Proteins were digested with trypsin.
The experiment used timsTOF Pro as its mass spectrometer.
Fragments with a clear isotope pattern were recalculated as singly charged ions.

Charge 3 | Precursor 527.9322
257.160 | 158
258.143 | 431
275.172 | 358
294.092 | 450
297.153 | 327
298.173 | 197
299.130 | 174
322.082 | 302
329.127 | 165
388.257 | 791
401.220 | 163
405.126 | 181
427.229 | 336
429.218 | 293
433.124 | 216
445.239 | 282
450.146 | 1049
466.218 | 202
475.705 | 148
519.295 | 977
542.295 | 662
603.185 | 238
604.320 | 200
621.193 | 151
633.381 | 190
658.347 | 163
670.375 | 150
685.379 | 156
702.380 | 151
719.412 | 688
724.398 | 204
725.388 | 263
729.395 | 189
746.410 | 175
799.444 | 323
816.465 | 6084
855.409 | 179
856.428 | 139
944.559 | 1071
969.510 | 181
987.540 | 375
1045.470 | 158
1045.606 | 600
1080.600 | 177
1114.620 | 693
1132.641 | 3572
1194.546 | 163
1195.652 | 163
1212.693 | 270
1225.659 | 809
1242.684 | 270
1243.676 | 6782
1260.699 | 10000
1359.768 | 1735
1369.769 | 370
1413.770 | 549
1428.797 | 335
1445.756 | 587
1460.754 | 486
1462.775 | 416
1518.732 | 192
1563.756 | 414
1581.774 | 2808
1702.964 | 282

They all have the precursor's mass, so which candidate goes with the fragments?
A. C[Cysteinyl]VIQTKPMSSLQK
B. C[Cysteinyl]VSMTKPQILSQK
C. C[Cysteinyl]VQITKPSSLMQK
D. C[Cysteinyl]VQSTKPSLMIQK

D, that is, C[Cysteinyl]VQSTKPSLMIQK.

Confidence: probable
Interpreted peaks: 257.160 [y2-H2O], 258.143 [y2-NH3], 275.172 [y2], 294.092 [a2], 388.257 [y3], 429.218 [PSLM internal], 433.124 [b3-NH3], 445.239 [QSTK internal], 450.146 [b3], 475.705 [b8^2], 519.295 [y4], 702.380 [y6-NH3], 719.412 [y6], 799.444 [y7-NH3], 816.465 [y7], 944.559 [y8], 1045.606 [y9], 1114.620 [y10-H2O], 1132.641 [y10], 1242.684 [y11-H2O], 1243.676 [y11-NH3], 1260.699 [y11], 1359.768 [y12], 1581.774 [parent]